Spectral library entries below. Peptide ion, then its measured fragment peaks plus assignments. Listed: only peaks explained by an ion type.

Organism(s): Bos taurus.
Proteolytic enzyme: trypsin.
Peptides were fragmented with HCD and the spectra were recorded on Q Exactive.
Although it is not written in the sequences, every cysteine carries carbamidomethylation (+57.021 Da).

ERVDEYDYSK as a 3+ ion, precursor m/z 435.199
147.113 46 y1+
199.107 6 y3++
216.134 17 y2-H2O+
234.145 66 y2+
241.621 6 b4-H2O++
245.076 6 internal DE
251.102 26 internal YS
268.141 19 b2-H2O+
269.122 11 b2-NH3+
279.097 16 internal YD
286.150 14 b2+
338.152 6 y5++
367.209 14 b3-H2O+
379.194 6 y3-H2O+
397.208 63 y3+
482.236 59 b4-H2O+
494.224 12 y4-H2O+
495.213 8 y4-NH3+
500.246 64 b4+
512.234 100 y4+
601.293 17 a5+
611.278 38 b5-H2O+
629.288 91 b5+
675.299 32 y5+
792.350 6 b6+
907.375 6 b7+
Posterior probability: 99%

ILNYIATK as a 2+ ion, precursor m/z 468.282
147.113 41 y1+
199.181 88 a2+
227.175 24 b2+
248.161 11 y2+
319.197 32 y3+
391.198 27 internal LNY
432.281 17 y4+
462.234 9 internal NYIA
595.348 15 y5+
691.370 8 y6-H2O+
692.365 9 y6-NH3+
709.387 100 y6+
822.472 57 y7+
Posterior probability: 99%

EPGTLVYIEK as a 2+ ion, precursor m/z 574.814
147.113 73 y1+
209.092 68 b2-H2O+
258.145 50 y2-H2O+
276.157 38 y2+
284.123 28 b3+
367.161 69 b4-H2O+
389.239 33 y3+
480.246 31 b5-H2O+
552.303 92 y4+
651.373 100 y5+
764.458 67 y6+
Posterior probability: 99%